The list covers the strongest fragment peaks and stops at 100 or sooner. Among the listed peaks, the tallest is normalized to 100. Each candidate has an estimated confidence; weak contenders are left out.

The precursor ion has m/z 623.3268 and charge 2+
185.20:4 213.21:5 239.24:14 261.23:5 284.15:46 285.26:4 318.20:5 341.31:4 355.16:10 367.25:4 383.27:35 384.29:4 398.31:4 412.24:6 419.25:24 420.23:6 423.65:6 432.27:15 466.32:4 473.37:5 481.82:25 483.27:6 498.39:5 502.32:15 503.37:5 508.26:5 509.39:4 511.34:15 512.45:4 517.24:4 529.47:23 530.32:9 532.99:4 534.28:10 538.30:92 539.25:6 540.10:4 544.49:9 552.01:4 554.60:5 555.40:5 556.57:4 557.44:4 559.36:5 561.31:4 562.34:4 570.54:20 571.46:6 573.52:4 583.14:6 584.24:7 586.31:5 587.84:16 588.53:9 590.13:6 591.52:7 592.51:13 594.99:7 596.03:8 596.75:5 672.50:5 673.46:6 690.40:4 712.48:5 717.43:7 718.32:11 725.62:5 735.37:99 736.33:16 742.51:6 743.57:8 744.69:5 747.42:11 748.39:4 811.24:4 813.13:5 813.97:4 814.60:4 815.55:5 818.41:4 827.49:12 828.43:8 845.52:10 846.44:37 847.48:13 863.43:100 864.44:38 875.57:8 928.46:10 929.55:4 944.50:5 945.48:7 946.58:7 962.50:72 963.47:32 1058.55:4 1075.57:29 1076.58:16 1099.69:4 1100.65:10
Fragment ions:
863.43  y8
735.37  y7
538.30  y10^2
962.50  y9
284.15  b3
864.44  y8 iso1
846.44  y8-NH3
383.27  b4
963.47  y9 iso1
1075.57  y10
481.82  y9^2
419.25  y4
529.47  y10-H2O^2
736.33  y7 iso1
587.84  y11^2
1076.58  y10 iso1
511.34  b5
432.27  y8^2
847.48  y8-NH3 iso1
827.49  b8
718.32  y7-NH3
534.28  y5
928.46  b9
828.43  b8 iso1
717.43  y7-H2O
945.48  y9-NH3
483.27  a5
420.23  y4 iso1
318.20  y3
261.23  y2
712.48  b7
944.50  y9-H2O
1058.55  y10-NH3
1099.69  b11
517.24  y5-NH3
512.45  b5 iso1
929.55  b9 iso1
384.29  b4 iso1
Sequence: AVIVQNSDTGNK
Confidence in the match: 99%
Modified residues: none
Calculated monoisotopic mass: 1244.6361 Da
Bond coverage: 10 of 11
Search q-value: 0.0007
From protein: 60S large subunit ribosomal protein eL27 (A0A7L5NY17)
Position in protein: 23-34
Order taken from the database: N6-S7

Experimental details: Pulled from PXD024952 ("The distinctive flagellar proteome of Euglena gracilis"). organism=Euglena gracilis. Flagella released by ethanol treatment and collected by differential centrifugation; pellicle isolated by sonication and sucrose gradient; whole cell lysate by sonication. Short in-gel SDS-PAGE with tryptic digest; nano LC-MS/MS on Orbitrap Velos Pro. Experimental condition: strain: Z1; medium: Hutner's medium; material: flagellar fraction. Protease: trypsin. Tandem mass spectra were obtained on LTQ Orbitrap Velos by means of CID fragmentation. Fragment m/z values are accurate only to about 0.5.